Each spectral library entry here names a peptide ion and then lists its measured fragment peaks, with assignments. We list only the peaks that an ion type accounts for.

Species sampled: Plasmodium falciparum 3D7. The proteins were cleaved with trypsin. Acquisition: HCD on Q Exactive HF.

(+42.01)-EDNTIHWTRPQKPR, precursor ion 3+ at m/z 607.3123
603.337:10000 = y9 2+
534.807:5137 = y8 2+
659.879:3044 = y10 2+
767.424:2930 = y12 2+
625.378:2426 = y5
175.119:2333 = y1
144.066:2217 = a1
710.405:2067 = y11 2+
484.171:1595 = b4-H2O
441.766:1395 = y7 2+
594.823:1257 = y9-NH3 2+
824.935:1221 = y13 2+
269.077:1200 = b2-H2O
865.500:932 = y7-NH3
287.089:880 = b2
526.294:839 = y8-NH3 2+
272.170:739 = y2
296.150:737 = internal HW-CO
216.098:724 = internal NT
401.131:721 = b3
758.914:718 = y12-NH3 2+
502.180:701 = b4
226.118:676 = internal PQ
324.145:636 = internal HW
198.088:624 = internal NT-H2O
1051.581:623 = y8-NH3
255.145:536 = y2-NH3
Estimated confidence: very likely, 90%

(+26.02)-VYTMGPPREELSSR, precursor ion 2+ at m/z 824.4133
261.159:10000 = a2
289.153:5577 = b2
390.201:5320 = b3
1110.551:4683 = y10-NH3
1342.639:4289 = y12-NH3
175.118:3719 = y1
1053.528:3176 = y9-NH3
815.405:3167 = prec-H2O 2+
462.265:2759 = y4
1241.584:2366 = y11-NH3
372.190:2266 = b3-H2O
1186.552:1792 = b10
1299.631:1754 = b11
527.269:1470 = y9-NH3 2+
591.304:1359 = y5
956.475:1094 = y8-NH3
535.782:999 = y9 2+
1158.555:983 = a10
578.261:974 = b5
1473.694:840 = b13
1359.654:723 = y12
720.349:662 = y6
245.124:651 = y2-NH3
503.230:650 = b4-H2O
158.092:636 = y1-NH3
761.867:618 = y13 2+
680.333:610 = y12 2+
1386.665:607 = b12
564.295:580 = y10 2+
1057.508:530 = b9
560.254:520 = b5-H2O
332.155:504 = y3-NH3
349.183:488 = y3
629.816:473 = y11 2+
1455.698:404 = b13-H2O
1358.667:386 = a12
445.240:376 = y4-NH3
1127.576:354 = y10
1505.704:341 = y13-NH3
928.467:333 = b8
555.780:328 = y10-NH3 2+
Estimated confidence: very likely, 85%